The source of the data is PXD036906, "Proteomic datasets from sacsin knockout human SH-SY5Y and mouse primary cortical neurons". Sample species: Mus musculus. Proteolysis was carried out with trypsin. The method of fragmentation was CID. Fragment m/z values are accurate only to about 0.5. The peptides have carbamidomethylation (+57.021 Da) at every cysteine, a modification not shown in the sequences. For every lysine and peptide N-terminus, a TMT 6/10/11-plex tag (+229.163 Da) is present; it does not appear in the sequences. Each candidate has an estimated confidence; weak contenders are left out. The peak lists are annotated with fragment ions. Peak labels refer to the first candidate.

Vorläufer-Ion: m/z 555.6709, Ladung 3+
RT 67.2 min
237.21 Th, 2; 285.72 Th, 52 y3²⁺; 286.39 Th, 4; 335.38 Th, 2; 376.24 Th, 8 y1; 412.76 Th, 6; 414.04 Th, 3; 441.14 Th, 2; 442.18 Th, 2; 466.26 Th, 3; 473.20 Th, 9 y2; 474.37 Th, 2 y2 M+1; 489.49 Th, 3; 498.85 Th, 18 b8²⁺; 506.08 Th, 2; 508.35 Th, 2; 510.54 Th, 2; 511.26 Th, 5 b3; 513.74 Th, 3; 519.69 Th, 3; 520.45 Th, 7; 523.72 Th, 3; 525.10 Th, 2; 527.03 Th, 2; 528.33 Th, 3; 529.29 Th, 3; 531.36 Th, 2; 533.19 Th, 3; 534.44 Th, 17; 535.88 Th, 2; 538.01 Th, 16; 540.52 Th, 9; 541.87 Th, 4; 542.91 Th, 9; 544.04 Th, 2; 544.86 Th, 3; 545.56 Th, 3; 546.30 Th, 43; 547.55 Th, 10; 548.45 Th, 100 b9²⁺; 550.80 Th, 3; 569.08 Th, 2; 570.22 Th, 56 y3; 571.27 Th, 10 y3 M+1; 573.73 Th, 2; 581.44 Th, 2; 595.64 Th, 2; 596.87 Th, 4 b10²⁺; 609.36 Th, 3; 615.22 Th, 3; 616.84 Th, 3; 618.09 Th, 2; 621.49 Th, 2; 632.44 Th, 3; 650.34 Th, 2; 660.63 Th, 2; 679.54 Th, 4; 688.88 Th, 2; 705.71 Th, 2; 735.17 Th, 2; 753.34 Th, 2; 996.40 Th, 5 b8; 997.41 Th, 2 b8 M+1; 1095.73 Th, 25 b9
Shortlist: {"ALPELAGDVPPK": "near certain, 99%"}
Modified residues: only the fixed ones
Formula: C71[13C]8H131N15[15N]2O21
Precursor mass error: -0.3 ppm
Cleavages seen: 5 of 11
Species: Mus musculus
Order not shown by the fragments: A1-P3, E4-D8